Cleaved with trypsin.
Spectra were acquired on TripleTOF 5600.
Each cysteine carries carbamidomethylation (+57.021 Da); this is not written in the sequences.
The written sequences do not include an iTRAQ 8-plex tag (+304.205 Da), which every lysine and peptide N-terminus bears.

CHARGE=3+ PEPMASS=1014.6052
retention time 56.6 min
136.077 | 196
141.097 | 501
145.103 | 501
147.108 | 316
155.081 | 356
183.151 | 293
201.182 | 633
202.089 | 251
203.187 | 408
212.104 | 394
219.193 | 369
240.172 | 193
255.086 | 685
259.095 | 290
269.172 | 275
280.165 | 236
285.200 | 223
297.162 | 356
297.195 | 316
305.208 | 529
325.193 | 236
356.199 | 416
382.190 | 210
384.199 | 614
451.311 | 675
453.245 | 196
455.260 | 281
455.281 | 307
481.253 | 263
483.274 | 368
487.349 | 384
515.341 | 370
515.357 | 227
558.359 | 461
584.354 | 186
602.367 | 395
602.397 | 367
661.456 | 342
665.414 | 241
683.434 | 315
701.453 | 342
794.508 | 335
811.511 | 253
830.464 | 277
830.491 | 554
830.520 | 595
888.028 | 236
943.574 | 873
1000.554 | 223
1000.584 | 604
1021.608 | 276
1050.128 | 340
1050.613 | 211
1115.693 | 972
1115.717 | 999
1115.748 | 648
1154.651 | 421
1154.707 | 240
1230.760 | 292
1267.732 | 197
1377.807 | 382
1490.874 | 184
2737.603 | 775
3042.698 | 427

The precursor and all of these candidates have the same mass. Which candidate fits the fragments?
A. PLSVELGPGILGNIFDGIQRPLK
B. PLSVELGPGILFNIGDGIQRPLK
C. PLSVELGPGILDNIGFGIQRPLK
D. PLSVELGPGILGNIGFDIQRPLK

Answer: A
Looking at matched b and y ions, we get 17 for A, 15 for B, 14 for C and 14 for D.

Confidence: 99%
Fragment assignments: GPG internal = 212.104, y1+ = 451.311, a2+ = 487.349, b2+ = 515.357, y7++ = 558.359, y3+ = 661.456, b4-H2O+ = 683.434, b4+ = 701.453, b5+ = 830.491, y13++ = 888.028, b6+ = 943.574, b7+ = 1000.584, y16++ = 1021.608, y17++ = 1050.128, y7+ = 1115.717, b9+ = 1154.651, y8+ = 1230.760, b10+ = 1267.732, y9+ = 1377.807, y10+ = 1490.874